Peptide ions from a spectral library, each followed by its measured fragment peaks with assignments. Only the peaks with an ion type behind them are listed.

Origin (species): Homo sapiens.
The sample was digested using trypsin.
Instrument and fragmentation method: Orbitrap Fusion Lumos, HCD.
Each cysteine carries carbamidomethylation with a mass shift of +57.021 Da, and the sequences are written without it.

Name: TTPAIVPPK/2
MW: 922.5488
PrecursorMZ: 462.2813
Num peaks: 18
129.102 62 y1-H2O
130.086 77 y1-NH3
147.113 60 y1
175.108 26 a2
185.093 6 b2-H2O
203.102 16 b2
226.155 6 y2-H2O
244.166 23 y2
272.163 7 a3
282.181 21 internal-PAI
341.218 100 y3
361.234 28 y7++
381.251 16 internal-PAIV
440.289 11 y4
478.305 7 internal-PAIVP
553.374 6 y5
624.410 16 y6
721.462 16 y7
Estimated confidence: firm, 99%

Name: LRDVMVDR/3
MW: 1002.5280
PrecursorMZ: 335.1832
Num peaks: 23
112.087 5 imm R-NH3
158.092 13 y1-NH3
175.119 87 y1
187.108 6 internal-DV-CO
193.114 10 b3++
195.111 2 y3++
215.104 4 internal-DV
253.167 14 b2-NH3
270.194 6 b2
272.135 4 y2-H2O
273.119 20 y2-NH3
290.146 45 y2
368.194 5 b3-NH3
371.204 2 y3-H2O
372.188 5 y3-NH3
385.219 100 b3
389.214 91 y3
445.730 3 y7++
456.293 39 a4
484.288 59 b4
520.254 21 y4
587.333 13 a5
615.329 15 b5
Estimated confidence: firm, 99%

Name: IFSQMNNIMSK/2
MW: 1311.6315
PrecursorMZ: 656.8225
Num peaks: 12
120.081 100 imm F
129.102 62 y1-H2O
130.086 38 y1-NH3
147.113 68 y1
233.165 58 a2
234.144 15 y2
261.159 19 b2
365.184 19 y3
592.312 12 y5
706.360 16 y6
837.393 17 y7
1052.484 24 y9
Estimated confidence: firm, 99%

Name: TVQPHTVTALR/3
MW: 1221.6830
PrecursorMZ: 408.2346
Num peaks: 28
110.071 37 imm H
112.087 3 imm R-NH3
158.093 4 y1-NH3
173.128 100 a2
175.119 26 y1
183.113 4 b2-H2O
201.123 13 b2
207.124 4 internal-PH-CO
228.135 5 internal-VQ
235.119 20 internal-PH
239.114 6 internal-HT
271.177 3 y2-NH3
288.204 3 y2
359.240 4 y3
390.230 25 y7-H2O++
399.235 15 y7++
438.757 7 y8-H2O++
442.278 4 y4-H2O
447.762 7 y8++
460.288 17 y4
502.786 13 y9-H2O++
503.281 16 y9-NH3++
559.357 19 y5
642.395 7 y6-H2O
660.405 42 y6
779.452 5 y7-H2O
797.462 27 y7
894.515 11 y8
Estimated confidence: firm, 99%

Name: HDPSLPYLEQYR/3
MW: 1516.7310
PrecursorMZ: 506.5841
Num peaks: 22
110.071 56 imm H
136.076 100 imm Y
158.093 16 y1-NH3
173.128 14 internal-SL-CO
175.119 58 y1
201.124 28 internal-SL
233.129 27 internal-PY-CO
253.093 79 b2
261.124 14 internal-PY
321.156 14 y2-NH3
338.184 9 y2
419.168 16 b4-H2O
437.174 19 b4
466.238 26 y3
522.267 22 a5
532.250 19 b5-H2O
550.261 78 b5
595.284 57 y4
708.369 70 y5
810.380 12 b7
871.430 45 y6
968.489 22 y7
Estimated confidence: firm, 99%